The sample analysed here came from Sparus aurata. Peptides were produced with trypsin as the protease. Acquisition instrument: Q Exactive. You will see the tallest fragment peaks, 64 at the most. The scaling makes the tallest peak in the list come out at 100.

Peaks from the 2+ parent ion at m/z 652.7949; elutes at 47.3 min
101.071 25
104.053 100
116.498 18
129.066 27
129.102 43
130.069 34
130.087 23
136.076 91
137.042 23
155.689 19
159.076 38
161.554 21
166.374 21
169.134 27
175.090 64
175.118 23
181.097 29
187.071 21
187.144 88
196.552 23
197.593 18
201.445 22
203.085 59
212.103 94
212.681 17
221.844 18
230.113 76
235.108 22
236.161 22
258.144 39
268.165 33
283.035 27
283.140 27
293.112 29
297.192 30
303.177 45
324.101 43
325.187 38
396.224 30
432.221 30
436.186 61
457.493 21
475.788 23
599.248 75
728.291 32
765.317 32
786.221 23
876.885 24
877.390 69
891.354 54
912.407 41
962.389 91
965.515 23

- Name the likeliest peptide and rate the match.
  GATLAYEYC(+57.02)EK, probability 99%

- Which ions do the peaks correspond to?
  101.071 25 a2
104.053 100 n/a
116.498 18 n/a
129.066 27 b2
129.102 43 y1-18
130.069 34 n/a
130.087 23 y1-17
136.076 91 Imm-Y
137.042 23 n/a
155.689 19 n/a
159.076 38 n/a
161.554 21 n/a
166.374 21 n/a
169.134 27 n/a
175.090 64 n/a
175.118 23 n/a
181.097 29 n/a
187.071 21 n/a
187.144 88 n/a
196.552 23 n/a
197.593 18 n/a
201.445 22 n/a
203.085 59 n/a
212.103 94 b3-18
212.681 17 n/a
221.844 18 n/a
230.113 76 b3
235.108 22 n/a
236.161 22 n/a
258.144 39 y2-18
268.165 33 n/a
283.035 27 n/a
283.140 27 n/a
293.112 29 n/a
297.192 30 n/a
303.177 45 n/a
324.101 43 n/a
325.187 38 b4-18
396.224 30 b5-18
432.221 30 n/a
436.186 61 y3
457.493 21 n/a
475.788 23 n/a
599.248 75 y4
728.291 32 y5
765.317 32 n/a
786.221 23 n/a
876.885 24 n/a
877.390 69 n/a
891.354 54 y6
912.407 41 n/a
962.389 91 y7
965.515 23 n/a

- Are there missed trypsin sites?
  No missed cleavages.

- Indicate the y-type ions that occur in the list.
  y3, y4, y5, y6 and y7.